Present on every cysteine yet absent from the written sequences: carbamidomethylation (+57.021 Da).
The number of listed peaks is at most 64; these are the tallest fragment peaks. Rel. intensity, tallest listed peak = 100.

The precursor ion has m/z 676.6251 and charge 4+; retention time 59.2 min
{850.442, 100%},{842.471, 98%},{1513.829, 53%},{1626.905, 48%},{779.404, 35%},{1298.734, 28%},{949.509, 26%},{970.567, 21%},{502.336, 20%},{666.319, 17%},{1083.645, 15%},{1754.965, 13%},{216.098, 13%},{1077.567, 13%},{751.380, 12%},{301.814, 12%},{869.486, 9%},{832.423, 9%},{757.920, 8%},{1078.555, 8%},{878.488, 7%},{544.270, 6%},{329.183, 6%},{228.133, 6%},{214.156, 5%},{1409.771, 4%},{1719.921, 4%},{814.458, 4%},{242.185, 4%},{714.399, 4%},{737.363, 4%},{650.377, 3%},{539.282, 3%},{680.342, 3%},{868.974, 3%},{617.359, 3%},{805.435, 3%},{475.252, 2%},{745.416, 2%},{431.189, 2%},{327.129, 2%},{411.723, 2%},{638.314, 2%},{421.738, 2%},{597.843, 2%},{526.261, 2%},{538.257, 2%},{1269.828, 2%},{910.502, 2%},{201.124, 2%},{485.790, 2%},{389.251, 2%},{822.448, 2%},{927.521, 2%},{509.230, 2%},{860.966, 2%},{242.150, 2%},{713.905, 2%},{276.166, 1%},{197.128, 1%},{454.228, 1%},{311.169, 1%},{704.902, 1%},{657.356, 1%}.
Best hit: VAEHTGALAVQLSQSQLKPQDLLTR
Confidence in the match: 99%
Formula: C117H199N35O38; Theoretical neutral mass: 2702.4715 Da; Error: -0.1 ppm; Intensity explained: 86%; Bond coverage: 17 of 24; Observed mass: 2702.471 Da
Fragment annotation: y2 at 276.166; y3 at 389.251; y4 at 502.336; y5 at 617.359; y6 at 745.416; y7 at 842.471; y7^2 at 421.738; y8 at 970.567; y8^2 at 485.790; y9 at 1083.645; y11 at 1298.734; y12^2 at 713.905; y13 at 1513.829; y14 at 1626.905; y15 at 1754.965; y16^2 at 927.521; b5 at 538.257; b7 at 666.319; b8 at 779.404; b9 at 850.442; b10 at 949.509; b10^2 at 475.252; b11 at 1077.567; b11^2 at 539.282; y10-NH3^2 at 597.843; y12-NH3 at 1409.771; y12-H2O^2 at 704.902; y14-NH3^2 at 805.435; y15-H2O^2 at 868.974; y15-NH3^2 at 869.486; b9-H2O at 832.423; a9 at 822.448; internal LS at 201.124; internal QL-CO at 214.156; internal SQ at 216.098; internal VQ at 228.133; internal QL at 242.150; internal LK at 242.185; internal QLS-H2O at 311.169; internal QLS at 329.183; internal SQSQ at 431.189; internal PQDL at 454.228

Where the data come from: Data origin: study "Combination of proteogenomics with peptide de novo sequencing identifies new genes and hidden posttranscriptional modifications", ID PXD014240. Taxon: Sordaria macrospora. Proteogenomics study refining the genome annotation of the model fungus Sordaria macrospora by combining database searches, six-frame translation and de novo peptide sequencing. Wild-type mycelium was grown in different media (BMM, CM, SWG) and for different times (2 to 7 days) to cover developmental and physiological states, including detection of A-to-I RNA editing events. Recorded for this sample: strain: R19027 (wild type); genotype: wild type; genome: PRJNA391581; material: mycelium; time: 7 days; medium: BMM liquid medium; method: trypsin digestion, pH 8. The digest was prepared with trypsin.